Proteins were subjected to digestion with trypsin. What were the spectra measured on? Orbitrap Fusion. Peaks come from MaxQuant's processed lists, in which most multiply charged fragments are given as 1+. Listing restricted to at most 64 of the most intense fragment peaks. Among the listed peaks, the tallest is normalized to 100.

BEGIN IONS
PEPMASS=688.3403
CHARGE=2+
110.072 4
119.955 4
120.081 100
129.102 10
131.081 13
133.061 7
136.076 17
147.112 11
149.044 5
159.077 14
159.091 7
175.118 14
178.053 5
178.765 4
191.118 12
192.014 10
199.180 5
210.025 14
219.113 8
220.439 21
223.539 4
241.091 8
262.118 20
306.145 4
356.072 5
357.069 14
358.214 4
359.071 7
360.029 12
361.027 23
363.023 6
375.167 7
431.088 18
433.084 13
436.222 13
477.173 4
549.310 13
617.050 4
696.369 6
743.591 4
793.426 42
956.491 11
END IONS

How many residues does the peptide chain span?
Number of residues: 12.

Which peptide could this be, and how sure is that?
1. SAFNYPFLMGTK	high

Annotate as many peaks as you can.
y(1) 147.112; y(4) 436.222; y(5) 549.310; y(6) 696.369; y(7) 793.426; y(8) 956.491; b(2) 159.077; b(3) 306.145; y(1)-H2O 129.102; a(2) 131.081; internal AF-CO 191.118; internal AF 219.113; internal FN 262.118; internal PFL 358.214; internal NYP 375.167; imm F 120.081; imm Y 136.076

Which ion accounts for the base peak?
mz=120.081; ion=imm F; description=the immonium ion of phenylalanine

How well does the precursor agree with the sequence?
The theoretical m/z is 688.3394, which gives an error of +1.3 ppm.